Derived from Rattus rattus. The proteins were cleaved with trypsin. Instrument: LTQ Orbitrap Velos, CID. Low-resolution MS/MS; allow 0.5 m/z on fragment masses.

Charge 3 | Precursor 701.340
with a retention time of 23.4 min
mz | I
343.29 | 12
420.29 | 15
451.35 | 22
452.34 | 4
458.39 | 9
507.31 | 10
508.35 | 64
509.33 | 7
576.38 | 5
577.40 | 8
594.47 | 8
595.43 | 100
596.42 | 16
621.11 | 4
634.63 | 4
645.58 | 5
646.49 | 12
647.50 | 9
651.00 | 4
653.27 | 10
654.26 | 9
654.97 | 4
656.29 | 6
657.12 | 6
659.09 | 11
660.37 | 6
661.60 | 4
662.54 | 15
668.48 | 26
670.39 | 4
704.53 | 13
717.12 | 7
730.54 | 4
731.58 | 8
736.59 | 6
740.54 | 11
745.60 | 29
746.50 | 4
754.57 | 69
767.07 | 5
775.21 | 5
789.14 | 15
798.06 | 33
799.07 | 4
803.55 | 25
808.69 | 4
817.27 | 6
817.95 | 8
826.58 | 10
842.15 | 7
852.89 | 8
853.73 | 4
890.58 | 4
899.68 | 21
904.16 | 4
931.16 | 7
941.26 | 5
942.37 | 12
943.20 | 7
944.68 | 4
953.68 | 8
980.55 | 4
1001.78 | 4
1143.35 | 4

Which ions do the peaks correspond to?
y1 at 451.35, y6 at 953.68, y11 2+ at 754.57, y12 2+ at 798.06, y13 2+ at 842.15, b1 at 420.29, b2 at 507.31, b3 at 594.47, b4 at 731.58, b10 2+ at 668.48, b13 2+ at 826.58, b3-H2O at 576.38, y1 13C at 452.34

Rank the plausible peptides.
(itraq8)-DSSHSEDSEGTTNK(itraq8) - 0.98

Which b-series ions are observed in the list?
b1, b2, b3, b4, b10 and b13.

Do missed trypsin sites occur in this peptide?
Missed cleavages: none.

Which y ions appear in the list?
y1, y6, y11, y12 and y13.